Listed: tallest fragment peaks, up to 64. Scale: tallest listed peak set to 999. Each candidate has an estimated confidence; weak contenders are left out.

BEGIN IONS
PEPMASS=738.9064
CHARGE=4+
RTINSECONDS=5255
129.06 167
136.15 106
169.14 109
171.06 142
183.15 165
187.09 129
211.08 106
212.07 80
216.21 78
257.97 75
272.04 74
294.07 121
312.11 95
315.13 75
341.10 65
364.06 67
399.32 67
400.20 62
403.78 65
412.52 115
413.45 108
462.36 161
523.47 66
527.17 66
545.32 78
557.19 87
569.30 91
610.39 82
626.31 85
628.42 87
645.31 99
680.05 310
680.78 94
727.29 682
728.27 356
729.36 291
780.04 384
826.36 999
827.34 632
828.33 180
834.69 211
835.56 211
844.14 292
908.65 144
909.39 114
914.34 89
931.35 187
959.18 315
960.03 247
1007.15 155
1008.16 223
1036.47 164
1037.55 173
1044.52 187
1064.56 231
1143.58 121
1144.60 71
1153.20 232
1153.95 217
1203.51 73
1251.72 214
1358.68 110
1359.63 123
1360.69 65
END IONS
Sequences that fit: {"VALRGDDVPLTEQTVSQVLQSAKEQIK": 0.99}
Theoretical neutral mass: 2951.5928 Da
Error: +1.3 ppm
Share of listed intensity explained: 54%
Cleavages seen: 13 of 26
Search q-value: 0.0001
Observed mass: 2951.596 Da
Stretches of unproven order: V1-A2, L3-D7, T14-V15, S16-Q17, Q20-A22, K23-K27
Explained peaks:
129.06 → y1-H2O
171.06 → b2
364.06 → b7 2+
462.36 → b9 2+
569.30 → b11 2+
645.31 → y5
680.05 → y12 2+
727.29 → b7
728.27 → b7 13C
780.04 → y14 2+
826.36 → b8
827.34 → b8 13C
844.14 → y15 2+
908.65 → y16 2+
914.34 → y8-NH3
931.35 → y8
959.18 → y17 2+
1036.47 → b10
1044.52 → y9
1064.56 → y19 2+
1143.58 → y10
1144.60 → y10 13C
1358.68 → y12

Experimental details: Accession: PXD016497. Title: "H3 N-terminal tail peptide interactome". Sampled organism(s): Xenopus laevis. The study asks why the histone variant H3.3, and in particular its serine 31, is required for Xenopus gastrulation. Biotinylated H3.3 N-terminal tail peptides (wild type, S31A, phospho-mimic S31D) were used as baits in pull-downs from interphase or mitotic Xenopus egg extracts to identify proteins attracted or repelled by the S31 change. Conditions of this sample: material: egg extract; extract: biotinylated H3.3 N-terminal tail peptide pull-down, streptavidin beads. Digest: trypsin. Instrument: Orbitrap Fusion (fragmentation by HCD). Fragments were measured at unit resolution, so match them within 0.5 m/z.